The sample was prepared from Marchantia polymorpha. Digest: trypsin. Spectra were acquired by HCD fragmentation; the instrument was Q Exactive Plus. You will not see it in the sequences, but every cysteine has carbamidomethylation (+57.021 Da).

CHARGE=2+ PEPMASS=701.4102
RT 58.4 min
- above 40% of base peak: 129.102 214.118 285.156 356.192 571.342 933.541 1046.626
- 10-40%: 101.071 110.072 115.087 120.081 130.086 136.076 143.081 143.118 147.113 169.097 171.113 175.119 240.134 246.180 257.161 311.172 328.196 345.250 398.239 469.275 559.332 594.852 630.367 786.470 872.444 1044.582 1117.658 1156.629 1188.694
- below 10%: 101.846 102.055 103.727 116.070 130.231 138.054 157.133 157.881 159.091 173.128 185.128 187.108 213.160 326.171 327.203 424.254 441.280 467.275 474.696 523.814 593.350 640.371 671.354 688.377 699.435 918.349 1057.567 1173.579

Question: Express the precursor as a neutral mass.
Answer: That works out to 1400.806 Da: (m/z − 1.00728) × 2.

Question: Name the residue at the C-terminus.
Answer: Lysine, K.

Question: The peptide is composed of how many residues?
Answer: 14 residues.

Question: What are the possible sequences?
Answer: AAAAAIFSKPEVVK - very strong

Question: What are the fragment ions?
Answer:
| m/z | ion |
|---|---|
| 147.113 | y1+ |
| 246.180 | y2+ |
| 345.250 | y3+ |
| 571.342 | y5+ |
| 699.435 | y6+ |
| 786.470 | y7+ |
| 933.541 | y8+ |
| 467.275 | y8++ |
| 1046.626 | y9+ |
| 523.814 | y9++ |
| 1117.658 | y10+ |
| 559.332 | y10++ |
| 1188.694 | y11+ |
| 594.852 | y11++ |
| 630.367 | y12++ |
| 143.081 | b2+ |
| 214.118 | b3+ |
| 285.156 | b4+ |
| 356.192 | b5+ |
| 469.275 | b6+ |
| 1057.567 | b11+ |
| 1156.629 | b12+ |
| 129.102 | y1-H2O+ |
| 130.086 | y1-NH3+ |
| 115.087 | a2+ |
| 257.161 | a4+ |
| 328.196 | a5+ |
| 441.280 | a6+ |
| 157.133 | AI-CO internal |
| 185.128 | AI internal |
| 326.171 | PEV internal |
| 327.203 | AAAI internal |
| 102.055 | immonium E |
| 120.081 | immonium F |

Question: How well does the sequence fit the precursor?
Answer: Taking 701.4087 as the calculated m/z, the error equals +2.2 ppm.

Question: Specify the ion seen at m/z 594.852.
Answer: The m/z 594.852 peak is y11++, meaning the last 11 residues (AAIFSKPEVVK), charge 2+.